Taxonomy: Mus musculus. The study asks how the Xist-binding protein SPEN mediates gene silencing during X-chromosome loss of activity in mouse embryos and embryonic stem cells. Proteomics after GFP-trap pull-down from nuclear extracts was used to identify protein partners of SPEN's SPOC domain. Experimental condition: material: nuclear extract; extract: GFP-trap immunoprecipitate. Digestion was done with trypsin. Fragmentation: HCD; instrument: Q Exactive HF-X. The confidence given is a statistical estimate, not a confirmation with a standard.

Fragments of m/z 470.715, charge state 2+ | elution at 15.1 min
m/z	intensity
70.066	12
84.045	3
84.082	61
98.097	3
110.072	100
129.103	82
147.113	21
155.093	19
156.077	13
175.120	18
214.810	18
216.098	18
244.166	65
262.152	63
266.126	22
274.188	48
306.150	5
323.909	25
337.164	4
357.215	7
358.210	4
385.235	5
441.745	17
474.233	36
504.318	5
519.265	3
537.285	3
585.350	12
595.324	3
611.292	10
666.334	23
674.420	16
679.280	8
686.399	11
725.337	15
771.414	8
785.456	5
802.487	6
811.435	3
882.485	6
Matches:
#1 SQNHPDSR, probability 99%
PTMs: none; Share of listed intensity explained: 36%; Bond coverage: 5 of 7; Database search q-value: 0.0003; From protein: DNA mismatch repair protein Msh6 (Msh6, P54276); Location: 831-838; Organism: Mus musculus; Order not fixed by the main ion series: S1-Q2, P5-D6
Interpreted peaks: 70.066: imm(P), 84.045: imm(Q-NH3), 110.072: imm(H), 175.120: y1+, 216.098: b2+, 262.152: y2+, 306.150: y5++, 474.233: y4+, 611.292: y5+, 679.280: b6+, 725.337: y6+